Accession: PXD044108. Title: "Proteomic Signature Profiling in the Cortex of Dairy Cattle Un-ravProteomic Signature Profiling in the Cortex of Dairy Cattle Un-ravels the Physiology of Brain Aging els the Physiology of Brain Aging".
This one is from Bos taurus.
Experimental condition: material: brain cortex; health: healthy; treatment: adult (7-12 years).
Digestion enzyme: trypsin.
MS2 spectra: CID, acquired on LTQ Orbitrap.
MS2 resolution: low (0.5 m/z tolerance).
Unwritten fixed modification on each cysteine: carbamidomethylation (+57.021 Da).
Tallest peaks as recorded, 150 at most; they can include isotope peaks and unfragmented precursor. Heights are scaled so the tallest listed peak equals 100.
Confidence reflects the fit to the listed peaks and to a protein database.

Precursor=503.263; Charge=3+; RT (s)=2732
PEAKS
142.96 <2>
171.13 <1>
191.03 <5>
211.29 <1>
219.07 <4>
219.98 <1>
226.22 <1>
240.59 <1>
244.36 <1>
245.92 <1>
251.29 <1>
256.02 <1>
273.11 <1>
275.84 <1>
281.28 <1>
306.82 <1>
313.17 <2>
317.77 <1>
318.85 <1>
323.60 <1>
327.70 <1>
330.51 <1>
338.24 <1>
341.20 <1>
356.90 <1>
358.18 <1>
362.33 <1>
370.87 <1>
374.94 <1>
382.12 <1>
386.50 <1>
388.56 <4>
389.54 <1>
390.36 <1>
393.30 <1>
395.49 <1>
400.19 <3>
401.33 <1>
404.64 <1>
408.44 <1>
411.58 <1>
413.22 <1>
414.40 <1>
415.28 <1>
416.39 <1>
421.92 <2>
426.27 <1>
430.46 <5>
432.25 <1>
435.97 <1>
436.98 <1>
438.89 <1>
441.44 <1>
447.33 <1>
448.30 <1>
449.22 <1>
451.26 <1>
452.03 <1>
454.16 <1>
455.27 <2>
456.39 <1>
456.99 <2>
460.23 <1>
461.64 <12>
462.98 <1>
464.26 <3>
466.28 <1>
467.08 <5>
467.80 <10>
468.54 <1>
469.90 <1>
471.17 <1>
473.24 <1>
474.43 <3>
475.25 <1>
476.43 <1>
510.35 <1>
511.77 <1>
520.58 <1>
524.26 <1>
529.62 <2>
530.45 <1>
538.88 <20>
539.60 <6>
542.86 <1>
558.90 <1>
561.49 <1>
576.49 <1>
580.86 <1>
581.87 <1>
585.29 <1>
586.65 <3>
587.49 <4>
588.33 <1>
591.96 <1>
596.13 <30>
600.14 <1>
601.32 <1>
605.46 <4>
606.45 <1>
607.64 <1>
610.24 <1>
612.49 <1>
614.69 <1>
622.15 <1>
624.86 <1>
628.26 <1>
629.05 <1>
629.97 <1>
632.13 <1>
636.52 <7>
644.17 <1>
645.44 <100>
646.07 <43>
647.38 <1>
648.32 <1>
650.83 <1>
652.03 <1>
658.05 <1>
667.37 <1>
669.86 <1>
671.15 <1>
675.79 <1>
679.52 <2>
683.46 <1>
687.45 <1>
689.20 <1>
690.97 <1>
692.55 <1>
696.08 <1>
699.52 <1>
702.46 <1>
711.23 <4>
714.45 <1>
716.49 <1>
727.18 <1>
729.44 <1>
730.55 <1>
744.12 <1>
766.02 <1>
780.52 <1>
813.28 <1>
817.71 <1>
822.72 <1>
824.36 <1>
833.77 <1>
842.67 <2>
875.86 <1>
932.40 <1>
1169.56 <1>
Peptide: SMVNPHIQKDNPK
Estimated confidence: 0.99
Other possibilities: none found
PTMs: none
Intensity explained: 45%
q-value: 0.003
Protein match: CDGSH iron-sulfur domain-containing protein 1 (CISD1, Q3ZBU2)
Residues: 41-53
Precursor neutral mass: 1506.767 Da
Residues the ladder does not order: P5-H6, I7-K13
Interpreted peaks: 645.44 -> y11(2+), 596.13 -> y10(2+), 538.88 -> y9(2+), 636.52 -> y11-18(2+), 191.03 -> a2, 219.07 -> b2, 474.43 -> y12(3+), 421.92 -> y7(2+)